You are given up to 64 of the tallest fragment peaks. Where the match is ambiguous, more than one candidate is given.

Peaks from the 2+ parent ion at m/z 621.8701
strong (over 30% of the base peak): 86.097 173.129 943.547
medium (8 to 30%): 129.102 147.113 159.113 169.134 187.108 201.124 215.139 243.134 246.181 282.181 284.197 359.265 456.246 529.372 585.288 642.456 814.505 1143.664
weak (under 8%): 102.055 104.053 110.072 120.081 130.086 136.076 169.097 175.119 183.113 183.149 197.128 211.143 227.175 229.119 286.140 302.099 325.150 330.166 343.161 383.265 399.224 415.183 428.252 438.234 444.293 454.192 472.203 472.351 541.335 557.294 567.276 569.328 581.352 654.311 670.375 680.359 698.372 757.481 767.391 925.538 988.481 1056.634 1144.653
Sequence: VSIEGDLGLIVK, near certain
PTMs: none | Formula: C56H99N13O18 | Precursor error: +2.0 ppm | Bonds covered: 11 of 11 | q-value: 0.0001 | Protein match: Calnexin (cnx-1, P34652) | Position in protein: 104-115 | Taxon: Caenorhabditis elegans | Neutral mass: 1241.726 Da | Residues the ladder does not order: none
Fragment assignments:
| m/z | ion |
|---|---|
| 147.113 | y1 |
| 246.181 | y2 |
| 359.265 | y3 |
| 472.351 | y4 |
| 529.372 | y5 |
| 642.456 | y6 |
| 757.481 | y7 |
| 814.505 | y8 |
| 943.547 | y9 |
| 1056.634 | y10 |
| 1143.664 | y11 |
| 187.108 | b2 |
| 129.102 | y1-H2O |
| 130.086 | y1-NH3 |
| 925.538 | y9-H2O |
| 169.097 | b2-H2O |
| 282.181 | b3-H2O |
| 159.113 | a2 |
| 173.129 | internal SI-CO |
| 183.113 | internal SI-H2O |
| 201.124 | internal SI |
| 215.139 | internal IE-CO |
| 227.175 | internal LI |
| 229.119 | internal DL |
| 243.134 | internal IE |
| 284.197 | internal LGL |
| 286.140 | internal GDL |
| 302.099 | internal EGD |
| 330.166 | internal SIE |
| 343.161 | internal GDLG |
| 383.265 | internal GLIV |
| 399.224 | internal DLGL |
| 415.183 | internal IEGD |
| 86.097 | immonium L/I |
| 102.055 | immonium E |

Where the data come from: The study's record names Caenorhabditis elegans and Homo sapiens. The digest was prepared with trypsin. Instrument = Q Exactive HF; fragmentation = HCD.